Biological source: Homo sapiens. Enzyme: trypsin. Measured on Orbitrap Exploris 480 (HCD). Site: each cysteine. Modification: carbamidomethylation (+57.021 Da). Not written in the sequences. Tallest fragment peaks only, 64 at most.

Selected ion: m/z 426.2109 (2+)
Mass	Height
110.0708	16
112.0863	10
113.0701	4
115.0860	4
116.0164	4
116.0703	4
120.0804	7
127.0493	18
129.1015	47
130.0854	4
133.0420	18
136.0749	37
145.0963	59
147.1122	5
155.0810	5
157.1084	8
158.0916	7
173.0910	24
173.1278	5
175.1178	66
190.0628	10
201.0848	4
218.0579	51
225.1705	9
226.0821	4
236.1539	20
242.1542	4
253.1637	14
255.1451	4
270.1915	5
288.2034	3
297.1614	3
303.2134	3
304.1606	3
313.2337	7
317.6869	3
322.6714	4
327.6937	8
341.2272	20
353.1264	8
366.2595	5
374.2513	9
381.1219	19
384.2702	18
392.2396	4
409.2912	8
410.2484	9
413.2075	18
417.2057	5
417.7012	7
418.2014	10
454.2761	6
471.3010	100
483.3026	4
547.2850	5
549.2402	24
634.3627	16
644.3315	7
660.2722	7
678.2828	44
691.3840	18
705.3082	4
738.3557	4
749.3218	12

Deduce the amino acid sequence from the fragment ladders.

The precursor appears at m/z 426.2109 with charge 2+; its neutral mass is 850.407 Da.

y ladder, starting at 19.018 for water plus a proton, read from the C-terminus:
y1 175.1178: +156.1000 = R
y2 303.2134: +128.0956 = K
y3 374.2513: +71.0379 = A
y4 471.3010: +97.0497 = P
y5 634.3627: +163.0617 = Y
y6 691.3840: +57.0213 = G
Between the last y ion and the whole peptide (MH+): 160.03 = C(+57.02)

From the N-terminus, the b series, with one proton (1.007) as its origin:
b2 218.0579: +217.0506 = perhaps C(+57.02) + G (order unknown)
b3 381.1219: +163.0640 = Y

For the matched peptide, CGYPAKR, the calculated mass is 850.412 Da.

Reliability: very strong
Fragment matches: Imm-R-17 = 112.0863 | a1 = 133.0420 | Imm-Y = 136.0749 | y1-18 = 157.1084 | y1-17 = 158.0916 | y1 = 175.1178 | a2 = 190.0628 | b2 = 218.0579 | y4(2+) = 236.1539 | y2 = 303.2134 | y5(2+) = 317.6869 | a3 = 353.1264 | y3 = 374.2513 | b3 = 381.1219 | precursor-18(2+) = 417.2057 | precursor-17(2+) = 417.7012 | y4-17 = 454.2761 | y4 = 471.3010 | y5 = 634.3627 | b6-17 = 660.2722 | y6 = 691.3840
Looks chimeric with: TAEMNER (2+, m/z 425.69): b2 = 173.0910 | y2 = 304.1606 | y3 = 418.2014 | y4 = 549.2402 | y5 = 678.2828 | y6 = 749.3218